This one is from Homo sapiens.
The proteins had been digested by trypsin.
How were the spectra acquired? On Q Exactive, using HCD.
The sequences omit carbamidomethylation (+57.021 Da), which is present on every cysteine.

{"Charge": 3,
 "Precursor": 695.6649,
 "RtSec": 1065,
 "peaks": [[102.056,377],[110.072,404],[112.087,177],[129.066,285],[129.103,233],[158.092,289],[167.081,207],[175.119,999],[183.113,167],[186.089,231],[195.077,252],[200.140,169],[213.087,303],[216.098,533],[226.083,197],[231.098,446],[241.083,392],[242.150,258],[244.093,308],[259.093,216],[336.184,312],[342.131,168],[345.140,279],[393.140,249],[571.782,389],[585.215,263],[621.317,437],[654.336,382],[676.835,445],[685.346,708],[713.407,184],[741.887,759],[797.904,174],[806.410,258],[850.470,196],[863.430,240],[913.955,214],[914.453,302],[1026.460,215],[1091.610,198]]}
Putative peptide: EETNEIQVVNEEPQRDR
Chance of being right: 99%
Competing matches: n/a
Molecular formula: C84H137N27O35 | Mass error: -2.0 ppm | Cleavages seen: 9 of 16 | Protein match: Golgi membrane protein 1 (GOLM1, Q8NBJ4) | Residues: 253-269 | Observed mass: 2083.973 Da | Stretches of unproven order: V9-E12, P13-D16
Peak identities: a1 102.06 | R-NH3 immonium 112.09 | y1-NH3 158.09 | y1 175.12 | internal TN 216.10 | internal NE-H2O 226.08 | a2 231.10 | b2-H2O 241.08 | internal IQ 242.15 | internal NE 244.09 | b2 259.09 | y5++ 336.18 | b3-H2O 342.13 | internal ETN 345.14 | y9++ 571.78 | b5-H2O 585.22 | y10++ 621.32 | y5-NH3 654.34 | y11-NH3++ 676.84 | y11++ 685.35 | y12++ 741.89 | y13-NH3++ 797.90 | y13++ 806.41 | y14++ 863.43 | y15++ 913.96 | y15++ isotope 914.45 | y8-NH3 1026.46